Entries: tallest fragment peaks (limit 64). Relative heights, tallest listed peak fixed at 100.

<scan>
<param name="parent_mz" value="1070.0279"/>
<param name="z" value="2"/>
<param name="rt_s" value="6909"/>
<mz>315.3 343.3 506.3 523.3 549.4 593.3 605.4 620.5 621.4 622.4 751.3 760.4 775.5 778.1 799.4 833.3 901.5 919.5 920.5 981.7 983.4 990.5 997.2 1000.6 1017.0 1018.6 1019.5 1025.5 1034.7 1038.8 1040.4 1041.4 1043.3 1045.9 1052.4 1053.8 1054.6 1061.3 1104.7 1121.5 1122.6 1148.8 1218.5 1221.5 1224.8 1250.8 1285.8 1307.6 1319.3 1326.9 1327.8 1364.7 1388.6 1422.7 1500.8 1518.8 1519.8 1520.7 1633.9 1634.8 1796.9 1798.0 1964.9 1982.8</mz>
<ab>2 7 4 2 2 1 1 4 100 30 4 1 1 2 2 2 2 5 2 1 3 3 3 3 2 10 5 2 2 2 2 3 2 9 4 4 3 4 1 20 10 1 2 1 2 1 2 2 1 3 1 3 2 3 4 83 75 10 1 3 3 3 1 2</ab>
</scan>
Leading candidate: (+229.16)-IYDPGGSVPSGEASAAFER (99%)
Mods: a TMT 6/10/11-plex tag on the N-terminus; Elemental formula: C91[13C]4H144N23[15N]O32; Intensity explained: 78%; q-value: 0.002; From protein: TNFAIP3-interacting protein 1 (TNIP1, Q15025); Residues: 9-27; Protein's organism: Homo sapiens; Measured neutral mass: 2138.041 Da
Fragment matches:
y11 1121.5
y13 1307.6
y14 1364.7
y16 1518.8
y18 1796.9
b1 343.3
b2 506.3
b3 621.4
b5 775.5
b7 919.5
b8 1018.6
b12 1388.6
y16-H2O 1500.8
b7-H2O 901.5
b8-H2O 1000.6
a1 315.3
a8 990.5
b3 M+1 622.4
b8 M+1 1019.5
y11 M+1 1122.6
y16 M+1 1519.8
y18 M+1 1798.0

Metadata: Biological source: Homo sapiens. The digest was prepared with trypsin. Fragment spectra were generated by CID and measured on Orbitrap Fusion. Expect fragment mass errors of up to 0.5 m/z.